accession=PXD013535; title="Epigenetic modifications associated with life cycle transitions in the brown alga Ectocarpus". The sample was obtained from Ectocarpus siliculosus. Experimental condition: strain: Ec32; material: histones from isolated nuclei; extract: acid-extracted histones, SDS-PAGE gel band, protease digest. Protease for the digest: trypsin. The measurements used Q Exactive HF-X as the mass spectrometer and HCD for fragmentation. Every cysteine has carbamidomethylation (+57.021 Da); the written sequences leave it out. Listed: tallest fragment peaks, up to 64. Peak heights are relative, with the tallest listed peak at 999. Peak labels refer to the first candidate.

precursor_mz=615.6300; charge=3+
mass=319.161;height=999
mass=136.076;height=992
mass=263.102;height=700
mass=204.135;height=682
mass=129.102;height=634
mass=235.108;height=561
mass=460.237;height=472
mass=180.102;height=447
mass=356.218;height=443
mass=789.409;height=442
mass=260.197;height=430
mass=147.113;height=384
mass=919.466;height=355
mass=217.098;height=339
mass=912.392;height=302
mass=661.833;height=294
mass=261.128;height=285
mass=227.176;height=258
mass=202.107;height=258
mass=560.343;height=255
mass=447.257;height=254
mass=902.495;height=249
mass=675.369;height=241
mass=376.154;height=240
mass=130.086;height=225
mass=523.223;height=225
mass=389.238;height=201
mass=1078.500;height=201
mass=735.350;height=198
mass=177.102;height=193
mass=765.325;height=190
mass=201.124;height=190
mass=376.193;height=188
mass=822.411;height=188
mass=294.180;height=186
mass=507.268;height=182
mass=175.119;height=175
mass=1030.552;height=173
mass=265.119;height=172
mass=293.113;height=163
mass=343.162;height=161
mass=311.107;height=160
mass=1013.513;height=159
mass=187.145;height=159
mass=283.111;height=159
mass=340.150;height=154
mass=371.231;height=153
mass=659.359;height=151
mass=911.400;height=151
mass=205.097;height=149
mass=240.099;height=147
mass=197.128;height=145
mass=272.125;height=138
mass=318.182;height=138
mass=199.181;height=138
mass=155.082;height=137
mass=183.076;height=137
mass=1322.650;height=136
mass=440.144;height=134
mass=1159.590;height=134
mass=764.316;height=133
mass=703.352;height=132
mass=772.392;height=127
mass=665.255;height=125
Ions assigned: y1-18 129.10 | y1-17 130.09 | immonium Y 136.08 | y1 147.11 | y2 204.14 | a2 235.11 | int. LM(+15.99) 261.13 | b2 263.10 | int. YE-28 265.12 | int. M(+15.99)Y-28 283.11 | int. YE 293.11 | int. M(+15.99)Y 311.11 | y3 319.16 | int. LND 343.16 | int. DLM(+15.99) 376.15 | y4 447.26 | y9-17^2+ 507.27 | b4 523.22 | y5 560.34 | y11^2+ 661.83 | y6 675.37 | y12-64^2+ 703.35 | y12^2+ 735.35 | y7-17 772.39 | y7 789.41 | y8 902.50 | y9 1030.55 | y10 1159.59 | y11 1322.65
Peptide: FDLM(+15.99)YEQLNDLKN(+0.98)GK
Certainty: 0.99
PTMs: oxidation on M4 and deamidation on N13
Calculated mass: 1843.8662 Da
Error: +1.1 ppm
Explained intensity: 56%
Backbone bonds with an ion: 13 of 14
Species: Ectocarpus siliculosus
Measured neutral mass: 1843.868 Da